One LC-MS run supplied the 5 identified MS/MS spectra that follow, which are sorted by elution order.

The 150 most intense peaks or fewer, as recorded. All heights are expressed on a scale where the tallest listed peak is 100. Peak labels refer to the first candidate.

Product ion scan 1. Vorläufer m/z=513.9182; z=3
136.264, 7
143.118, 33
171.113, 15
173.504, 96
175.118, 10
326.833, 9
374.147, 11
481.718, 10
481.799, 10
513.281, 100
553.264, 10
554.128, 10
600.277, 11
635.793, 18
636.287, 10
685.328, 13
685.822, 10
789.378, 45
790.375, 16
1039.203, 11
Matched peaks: 175.12 y(1) +R, 789.38 y(7), 600.28 y(11)^2, 635.79 y(12)^2 +A, 685.33 y(13)^2 +V, 171.11 b(2) +AV, 143.12 a(2), 790.38 y(7)+i
Likeliest peptide: AVVASEGHPDDSLSR, probability 90%
From protein: Zinc finger MYND domain-containing protein 12 (MEDL_20118, A0A8S3RBB4) | Organism: Mytilus edulis

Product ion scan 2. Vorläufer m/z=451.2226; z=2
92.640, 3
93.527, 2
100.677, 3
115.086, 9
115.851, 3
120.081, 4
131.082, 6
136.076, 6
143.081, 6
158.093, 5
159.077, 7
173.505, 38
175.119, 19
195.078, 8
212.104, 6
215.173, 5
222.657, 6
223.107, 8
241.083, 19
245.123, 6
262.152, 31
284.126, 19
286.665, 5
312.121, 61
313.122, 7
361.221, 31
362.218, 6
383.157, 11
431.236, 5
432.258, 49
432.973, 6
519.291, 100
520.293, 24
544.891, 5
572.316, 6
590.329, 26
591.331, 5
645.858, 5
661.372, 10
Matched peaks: 175.12 y(1) +R, 262.15 y(2) +S, 361.22 y(3) +V, 432.26 y(4) +A, 519.29 y(5) +S, 590.33 y(6) +A, 661.37 y(7) +A, 241.08 b(2) +[-17.0265]-QE, 312.12 b(3) +A, 383.16 b(4) +A, 158.09 y(1)-NH3, 245.12 y(2)-NH3, 572.32 y(6)-H2O, 286.67 y(6)-H2O^2, 284.13 a(3), 115.09 int AA-CO, 131.08 int AS-CO, 143.08 int AA, 159.08 int AS, 313.12 b(3)+i, 520.29 y(5)+i, 591.33 y(6)+i
Likeliest peptide: [-17.0265]-QEAASAVSR, probability 99%
From protein: COL6A (MEDL_55952, A0A8S3URJ1) | Organism: Mytilus edulis

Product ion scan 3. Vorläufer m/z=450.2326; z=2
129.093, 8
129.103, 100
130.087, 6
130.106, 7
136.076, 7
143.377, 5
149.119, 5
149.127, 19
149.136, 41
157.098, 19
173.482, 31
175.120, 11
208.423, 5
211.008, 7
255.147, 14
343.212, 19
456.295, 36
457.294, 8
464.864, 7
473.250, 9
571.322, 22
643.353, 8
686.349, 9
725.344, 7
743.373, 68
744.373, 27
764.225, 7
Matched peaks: 175.12 y(1) +R, 343.21 y(3) +AP, 456.30 y(4) +I, 571.32 y(5) +D, 686.35 y(6) +D, 743.37 y(7) +G, 157.10 b(2) +GV, 725.34 b(8), 255.15 y(2)-NH3, 129.10 a(2), 130.11 a(2)+i, 457.29 y(4)+i, 744.37 y(7)+i
Likeliest peptide: GVGDDIAPR, probability 99%
From protein: Twitchin (MEDL_6078, A0A8S3Q6B2) | Organism: Mytilus edulis

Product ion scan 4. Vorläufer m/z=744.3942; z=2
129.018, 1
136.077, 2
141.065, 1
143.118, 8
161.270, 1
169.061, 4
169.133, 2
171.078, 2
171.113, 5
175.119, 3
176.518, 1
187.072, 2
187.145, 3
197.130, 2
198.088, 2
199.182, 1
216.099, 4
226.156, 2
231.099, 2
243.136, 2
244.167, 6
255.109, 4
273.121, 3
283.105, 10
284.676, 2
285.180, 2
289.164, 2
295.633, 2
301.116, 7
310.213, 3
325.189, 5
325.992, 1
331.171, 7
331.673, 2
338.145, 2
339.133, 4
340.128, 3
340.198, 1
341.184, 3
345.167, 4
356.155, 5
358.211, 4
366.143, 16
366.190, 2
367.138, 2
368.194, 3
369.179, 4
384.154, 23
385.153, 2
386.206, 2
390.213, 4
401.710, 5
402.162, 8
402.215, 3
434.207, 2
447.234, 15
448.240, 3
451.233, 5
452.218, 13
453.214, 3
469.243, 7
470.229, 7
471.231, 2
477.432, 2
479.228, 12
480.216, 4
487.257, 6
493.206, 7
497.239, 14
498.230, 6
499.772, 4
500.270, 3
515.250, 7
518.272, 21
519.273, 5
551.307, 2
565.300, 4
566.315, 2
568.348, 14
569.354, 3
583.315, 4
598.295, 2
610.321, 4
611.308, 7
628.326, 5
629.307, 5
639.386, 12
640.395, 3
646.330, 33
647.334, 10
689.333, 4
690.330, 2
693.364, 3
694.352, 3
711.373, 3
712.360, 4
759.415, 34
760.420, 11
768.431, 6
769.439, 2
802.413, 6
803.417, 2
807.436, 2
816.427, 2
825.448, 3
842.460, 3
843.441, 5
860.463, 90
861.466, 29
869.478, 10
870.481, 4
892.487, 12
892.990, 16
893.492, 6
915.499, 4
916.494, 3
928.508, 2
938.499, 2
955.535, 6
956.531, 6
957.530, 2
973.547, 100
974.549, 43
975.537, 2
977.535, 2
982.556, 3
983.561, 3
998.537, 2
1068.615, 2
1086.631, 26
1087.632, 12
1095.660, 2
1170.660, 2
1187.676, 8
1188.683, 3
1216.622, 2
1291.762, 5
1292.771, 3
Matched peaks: 175.12 y(1) +R, 289.16 y(2) +N, 390.21 y(3) +T, 447.23 y(4) +G, 518.27 y(5) +A, 646.33 y(6) +Q, 759.42 y(7) +L, 860.46 y(8) +T, 973.55 y(9) +L, 1086.63 y(10) +L, 1187.68 y(11) +T, 187.07 b(2) +EG, 301.12 b(3) +N, 402.16 b(4) +T, 515.25 b(5) +L, 842.46 b(8) +LTL, 629.31 y(6)-NH3, 843.44 y(8)-NH3, 955.54 y(9)-H2O, 1068.62 y(10)-H2O, 1170.66 y(11)-NH3, 169.06 b(2)-H2O, 283.11 b(3)-H2O, 384.15 b(4)-H2O, 497.24 b(5)-H2O, 610.32 b(6)-H2O, 611.31 b(6)-NH3, 711.37 b(7)-H2O, 712.36 b(7)-NH3, 273.12 a(3), 487.26 a(5), 198.09 int NT-H2O, 216.10 int NT, 386.21 int GNTL, 448.24 y(4)+i, 519.27 y(5)+i, 647.33 y(6)+i, 760.42 y(7)+i, 861.47 y(8)+i, 956.53 y(9)-H2O+i, 957.53 y(9)-H2O+2i, 974.55 y(9)+i, 1087.63 y(10)+i, 1188.68 y(11)+i
Likeliest peptide: EGNTLLTLQAGTNR, probability 99%
From protein: Transgelin (MEDL_50287, A0A8S3UAI8) | Organism: Mytilus edulis

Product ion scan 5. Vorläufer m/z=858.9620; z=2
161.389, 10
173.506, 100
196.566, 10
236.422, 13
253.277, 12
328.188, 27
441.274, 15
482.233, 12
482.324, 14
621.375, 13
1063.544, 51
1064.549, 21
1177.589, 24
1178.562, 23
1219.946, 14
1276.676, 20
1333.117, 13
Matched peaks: 621.38 y(5), 1063.54 y(9), 1177.59 y(10) +N, 328.19 b(3) +IDV, 441.27 b(4) +I, 1064.55 y(9)+i
Likeliest peptide: IDVIVNPETDGIIYR, probability 90%
From protein: Ig-like domain-containing protein (MEDL_3638, A0A8S3PW42) | Organism: Mytilus edulis

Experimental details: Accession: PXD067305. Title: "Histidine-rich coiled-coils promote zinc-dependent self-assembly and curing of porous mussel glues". Organism of origin: Mytilus edulis. Gel bands reduced with DTT, alkylated with iodoacetic acid, trypsin digested; nano-LC on Acclaim PepMap C18, 3 h 2-35% acetonitrile gradient; Orbitrap Fusion, MS1 120,000 resolution, HCD MS2 at top speed. Digest: trypsin. The instrument in this experiment was Orbitrap Fusion.